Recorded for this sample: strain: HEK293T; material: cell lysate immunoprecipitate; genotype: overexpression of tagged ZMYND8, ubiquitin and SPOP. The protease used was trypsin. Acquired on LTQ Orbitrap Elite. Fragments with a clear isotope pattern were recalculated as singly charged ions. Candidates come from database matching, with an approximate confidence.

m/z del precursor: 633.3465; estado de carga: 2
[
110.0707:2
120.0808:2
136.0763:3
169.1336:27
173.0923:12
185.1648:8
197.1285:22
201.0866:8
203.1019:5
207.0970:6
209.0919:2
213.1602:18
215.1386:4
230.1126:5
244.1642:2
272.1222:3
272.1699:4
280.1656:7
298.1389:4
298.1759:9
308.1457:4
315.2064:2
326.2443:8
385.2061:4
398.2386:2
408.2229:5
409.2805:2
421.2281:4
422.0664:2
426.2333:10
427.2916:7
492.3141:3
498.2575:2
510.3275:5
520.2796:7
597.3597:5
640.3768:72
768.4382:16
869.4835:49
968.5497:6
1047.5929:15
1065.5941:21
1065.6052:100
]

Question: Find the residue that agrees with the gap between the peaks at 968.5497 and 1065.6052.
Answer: The step is 97.0555; proline (P) has residue mass 97.0528 and matches it.

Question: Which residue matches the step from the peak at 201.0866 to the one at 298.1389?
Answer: Observed 97.0523, residue mass 97.0528, matched to proline (P).

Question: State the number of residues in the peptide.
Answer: It has 12 residues.

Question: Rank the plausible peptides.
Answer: AEPVTQPASLPR [99%]

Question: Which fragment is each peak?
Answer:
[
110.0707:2 none
120.0808:2 none
136.0763:3 none
169.1336:27 PV-CO internal
173.0923:12 a(2)
185.1648:8 none
197.1285:22 PV internal
201.0866:8 b(2)
203.1019:5 none
207.0970:6 none
209.0919:2 none
213.1602:18 none
215.1386:4 none
230.1126:5 TQ internal
244.1642:2 none
272.1222:3 none
272.1699:4 y(2)
280.1656:7 PVT-H2O internal
298.1389:4 b(3)
298.1759:9 PVT internal
308.1457:4 none
315.2064:2 none
326.2443:8 none
385.2061:4 none
398.2386:2 none
408.2229:5 none
409.2805:2 none
421.2281:4 none
422.0664:2 none
426.2333:10 PVTQ internal
427.2916:7 none
492.3141:3 none
498.2575:2 b(5)
510.3275:5 none
520.2796:7 none
597.3597:5 none
640.3768:72 y(6)
768.4382:16 y(7)
869.4835:49 y(8)
968.5497:6 y(9)
1047.5929:15 y(10)-H2O
1065.5941:21 none
1065.6052:100 y(10)
]

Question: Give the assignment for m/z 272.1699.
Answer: That's y(2) at m/z 272.1699, in other words the last 2 residues (PR), charge 1+.